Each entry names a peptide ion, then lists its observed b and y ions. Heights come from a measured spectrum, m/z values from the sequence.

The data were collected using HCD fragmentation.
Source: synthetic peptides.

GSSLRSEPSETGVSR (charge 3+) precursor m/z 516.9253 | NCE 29
(145.061;13) (b2)
(175.119;8) (y1)
(260.148;13) (y5(2+))
(262.151;16) (y2)
(345.177;7) (b4)
(359.180;6) (b7(2+))
(361.219;15) (y3)
(407.706;36) (b8(2+))
(416.712;43) (y8(2+))
(418.241;85) (y4)
(451.222;12) (b9(2+))
(501.278;11) (b5)
(515.744;9) (b10(2+))
(519.289;100) (y5)
(566.267;7) (b11(2+))
(588.310;3) (b6)
(602.799;10) (y11(2+))
(648.331;44) (y6)
(659.341;13) (y12(2+))
(702.857;65) (y13(2+))
(717.353;100) (b7)
(735.363;31) (y7)
(746.374;3) (y14(2+))
(814.405;9) (b8)
(832.416;21) (y8)
(901.437;13) (b9)
(1030.480;19) (b10)

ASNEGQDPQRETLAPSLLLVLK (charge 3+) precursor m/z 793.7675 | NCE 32
(147.113;15) (y1)
(159.076;13) (b2)
(260.197;23) (y2)
(273.119;11) (b3)
(359.265;16) (y3)
(402.162;16) (b4)
(441.805;45) (y8(2+))
(459.183;3) (b5)
(472.349;18) (y4)
(585.433;8) (y5)
(587.242;3) (b6)
(606.766;2) (b11(2+))
(657.289;11) (b12(2+))
(698.517;6) (y6)
(702.269;6) (b7)
(713.831;3) (b13(2+))
(785.549;14) (y7)
(839.517;81) (y15(2+))
(882.602;100) (y8)
(897.030;22) (y16(2+))
(953.639;32) (y9)
(961.060;10) (y17(2+))
(989.570;60) (y18(2+))
(1054.092;20) (y19(2+))
(1060.553;3) (b20(2+))
(1066.723;15) (y10)
(1111.113;8) (y20(2+))
(1167.771;2) (y11)
(1497.693;9) (b14)

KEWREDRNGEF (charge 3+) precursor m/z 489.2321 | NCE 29
(166.086;14) (y1)
(258.145;1) (b2)
(300.666;1) (b4(2+))
(422.701;3) (b6(2+))
(500.752;1) (b7(2+))
(511.736;2) (y8(2+))
(557.773;1) (b8(2+))
(586.284;1) (b9(2+))
(604.776;44) (y9(2+))
(622.294;3) (y5)
(650.805;16) (b10(2+))
(669.297;100) (y10(2+))
(737.321;1) (y6)
(866.364;1) (y7)

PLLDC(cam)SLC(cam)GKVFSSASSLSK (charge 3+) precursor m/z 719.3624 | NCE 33
(147.113;22) (y1)
(211.144;100) (b2)
(234.145;42) (y2)
(324.228;16) (b3)
(340.185;3) (y7(2+))
(347.229;13) (y3)
(434.261;11) (y4)
(439.255;26) (b4)
(521.293;15) (y5)
(570.817;3) (y11(2+))
(592.330;10) (y6)
(599.286;6) (b5)
(622.312;12) (b11(2+))
(679.343;29) (y13(2+))
(679.362;29) (y7)
(686.318;7) (b6)
(695.846;3) (b12(2+))
(735.885;7) (y14(2+))
(766.394;37) (y8)
(779.401;11) (y15(2+))
(799.402;7) (b7)
(818.397;3) (b15(2+))
(859.416;30) (y16(2+))
(913.463;60) (y9)
(916.930;47) (y17(2+))
(959.432;7) (b8)
(973.471;80) (y18(2+))
(1012.531;33) (y10)
(1016.454;5) (b9)
(1030.014;25) (y19(2+))
(1140.626;4) (y11)
(1144.549;7) (b10)
(1197.647;12) (y12)
(1357.678;10) (y13)

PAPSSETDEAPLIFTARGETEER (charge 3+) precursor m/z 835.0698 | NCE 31
(169.097;46) (b2)
(175.119;20) (y1)
(266.150;3) (b3)
(304.162;29) (y2)
(353.182;6) (b4)
(524.755;3) (y9(2+))
(534.252;6) (y4)
(569.257;4) (b6)
(598.289;8) (y10(2+))
(654.831;3) (y11(2+))
(670.304;5) (b7)
(720.316;3) (y6)
(759.899;67) (y13(2+))
(795.418;49) (y14(2+))
(859.939;80) (y15(2+))
(917.453;56) (y16(2+))
(967.976;100) (y17(2+))
(1032.498;41) (y18(2+))
(1076.014;81) (y19(2+))
(1119.530;79) (y20(2+))
(1168.056;79) (y21(2+))
(1203.575;13) (y22(2+))